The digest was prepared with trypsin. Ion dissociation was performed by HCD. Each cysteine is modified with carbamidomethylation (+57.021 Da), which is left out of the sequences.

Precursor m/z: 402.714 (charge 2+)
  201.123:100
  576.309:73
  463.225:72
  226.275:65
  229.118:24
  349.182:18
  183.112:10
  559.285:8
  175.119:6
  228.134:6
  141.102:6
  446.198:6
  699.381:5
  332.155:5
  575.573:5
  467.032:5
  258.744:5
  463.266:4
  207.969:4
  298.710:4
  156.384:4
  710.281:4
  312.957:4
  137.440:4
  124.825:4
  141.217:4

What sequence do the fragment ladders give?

The 2+ precursor ion, m/z 402.714, has neutral mass 803.413 Da.

Take water plus a proton (19.018) as the start and read the y series from the C-terminus:
y1 175.119: +156.101 = R
y3 349.182: +174.063 = maybe S + S
y4 463.225: +114.043 = N
y5 576.309: +113.084 = L/I
MH+ minus the last y ion: 228.11 = a gap consistent with D + L/I, or E + V, or M + P

Combined: [228.11]LN[174.063]R. These steps give only the mass of each gap. Each L may be isoleucine.

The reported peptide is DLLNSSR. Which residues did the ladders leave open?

228.11: DL, 228.111 by calculation
174.063: SS, 174.064 by calculation
The whole peptide comes to 803.414 Da, against 803.413 measured.

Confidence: 0.95
Ions assigned: 201.123 a2, 576.309 y5, 463.225 y4, 229.118 b2, 349.182 y3, 559.285 y5-NH3, 175.119 y1, 228.134 internal LN, 446.198 y4-NH3, 332.155 y3-NH3